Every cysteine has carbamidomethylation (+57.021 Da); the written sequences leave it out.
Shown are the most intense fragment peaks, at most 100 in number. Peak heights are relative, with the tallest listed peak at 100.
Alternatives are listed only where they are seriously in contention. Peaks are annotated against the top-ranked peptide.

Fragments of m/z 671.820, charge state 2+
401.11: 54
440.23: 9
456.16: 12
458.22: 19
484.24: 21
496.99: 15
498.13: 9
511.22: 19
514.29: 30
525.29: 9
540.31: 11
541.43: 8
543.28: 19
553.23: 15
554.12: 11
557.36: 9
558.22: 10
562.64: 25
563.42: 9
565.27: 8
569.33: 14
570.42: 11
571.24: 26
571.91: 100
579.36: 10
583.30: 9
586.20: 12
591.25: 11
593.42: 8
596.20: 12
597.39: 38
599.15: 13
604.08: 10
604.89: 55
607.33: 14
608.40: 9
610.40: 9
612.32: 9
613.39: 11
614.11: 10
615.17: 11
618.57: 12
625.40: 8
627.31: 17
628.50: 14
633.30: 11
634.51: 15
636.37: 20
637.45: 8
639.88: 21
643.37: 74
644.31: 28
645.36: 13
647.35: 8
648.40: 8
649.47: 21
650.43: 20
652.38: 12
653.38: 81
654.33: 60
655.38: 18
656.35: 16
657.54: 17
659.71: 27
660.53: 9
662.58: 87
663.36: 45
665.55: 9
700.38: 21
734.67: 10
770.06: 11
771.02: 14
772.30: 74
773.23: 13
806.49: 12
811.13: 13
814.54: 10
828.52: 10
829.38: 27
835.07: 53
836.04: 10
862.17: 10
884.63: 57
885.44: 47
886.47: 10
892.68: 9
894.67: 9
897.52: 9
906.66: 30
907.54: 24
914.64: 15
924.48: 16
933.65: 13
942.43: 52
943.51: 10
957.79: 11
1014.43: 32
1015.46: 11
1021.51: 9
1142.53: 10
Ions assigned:
401.11 y3+ +NMH
514.29 y4+ +L
643.37 y5+ +E
772.30 y6+ +E
1014.43 y8+ +EL
1142.53 y9+ +Q
571.91 y9++
458.22 b4+
571.24 b5+ +L
700.38 b6+ +E
829.38 b7+ +E
942.43 b8+ +L
440.23 b4-H2O+
553.23 b5-H2O+
924.48 b8-H2O+
662.58 precursor-H2O++
644.31 y5+ iso1
773.23 y6+ iso1
943.51 b8+ iso1
1015.46 y8+ iso1
Best match: SLQELEELNMH [confident, 99%]
PTMs: none; Calculated mass: 1341.6235 Da; Share of listed intensity explained: 34%; Bonds covered: 7 of 10; Observed mass: 1341.625 Da; Termini: one end was not made by the enzyme; Residues whose order the peaks leave open: S1-L2, N9-H11

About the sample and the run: Sample details: run type: standard; material: synthetic tryptic peptide pool. Instrument = Orbitrap Fusion ETD; fragmentation = CID. MS2 resolution: low (0.5 m/z tolerance). Material: synthetic peptides.